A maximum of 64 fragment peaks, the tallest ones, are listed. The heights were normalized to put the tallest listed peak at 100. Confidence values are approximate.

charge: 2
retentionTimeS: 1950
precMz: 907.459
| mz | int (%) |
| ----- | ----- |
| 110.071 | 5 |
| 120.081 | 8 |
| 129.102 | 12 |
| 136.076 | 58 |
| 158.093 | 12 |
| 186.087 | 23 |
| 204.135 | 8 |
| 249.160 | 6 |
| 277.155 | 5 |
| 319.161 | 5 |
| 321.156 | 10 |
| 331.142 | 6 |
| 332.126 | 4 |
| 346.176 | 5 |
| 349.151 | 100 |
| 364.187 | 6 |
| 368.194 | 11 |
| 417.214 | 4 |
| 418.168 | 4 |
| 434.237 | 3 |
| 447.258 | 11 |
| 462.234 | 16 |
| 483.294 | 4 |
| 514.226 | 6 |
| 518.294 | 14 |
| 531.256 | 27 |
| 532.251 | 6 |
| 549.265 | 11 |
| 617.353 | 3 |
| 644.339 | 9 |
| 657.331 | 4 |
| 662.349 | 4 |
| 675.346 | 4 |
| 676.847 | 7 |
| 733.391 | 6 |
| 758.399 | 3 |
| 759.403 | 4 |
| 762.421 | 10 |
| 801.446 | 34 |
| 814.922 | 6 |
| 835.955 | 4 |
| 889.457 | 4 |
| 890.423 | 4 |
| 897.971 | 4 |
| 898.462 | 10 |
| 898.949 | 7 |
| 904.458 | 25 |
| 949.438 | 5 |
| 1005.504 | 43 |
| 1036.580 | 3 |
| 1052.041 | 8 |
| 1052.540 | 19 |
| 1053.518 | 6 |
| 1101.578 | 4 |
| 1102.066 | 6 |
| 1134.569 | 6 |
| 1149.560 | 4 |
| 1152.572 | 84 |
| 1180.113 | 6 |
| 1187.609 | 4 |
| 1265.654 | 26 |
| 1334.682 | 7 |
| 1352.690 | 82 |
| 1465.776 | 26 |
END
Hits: {"NAYISIFTCPSVAKDGK": "99%"}
Molecular formula: C81H128N20O25S
Monoisotopic mass: 1812.9080 Da
Intensity explained: 83%
Backbone bonds with an ion: 12 of 16
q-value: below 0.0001
Protein: Succinate CoA transferase (Amuc_0206, B2UMA1)
Location: 385-401
Order not fixed by the main ion series: N1-A2, P10-V12, G16-K17
Assigned peaks: [(120.081, "Imm-F"), (129.102, "y1-H2O"), (136.076, "Imm-Y"), (158.093, "a2"), (186.087, "b2"), (204.135, "y2"), (249.160, "int. YI-CO"), (277.155, "int. YI"), (319.161, "y3"), (321.156, "a3"), (331.142, "b3-H2O"), (332.126, "b3-NH3"), (346.176, "int. YIS-H2O"), (349.151, "b3"), (364.187, "int. YIS"), (434.237, "a4"), (447.258, "y4"), (462.234, "b4"), (483.294, "int. PSVAK"), (518.294, "y5"), (531.256, "b5-H2O"), (549.265, "b5"), (644.339, "b6-H2O"), (662.349, "b6"), (676.847, "y13++"), (733.391, "y14++"), (801.446, "y8"), (814.922, "y15++"), (898.462, "parent-H2O++"), (898.949, "parent-NH3++"), (904.458, "y9"), (1005.504, "y10"), (1134.569, "y11-H2O"), (1152.572, "y11"), (1265.654, "y12"), (1334.682, "y13-H2O"), (1352.690, "y13"), (1465.776, "y14")]

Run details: Sample organism: Akkermansia muciniphila ATCC BAA-835. The sample: strain: MucT (ATCC BAA-835); material: cells; medium: basal medium; treatment: vehicle control; time: 12 h. The digesting enzyme was trypsin. Data were collected with HCD fragmentation on Orbitrap Exploris 480.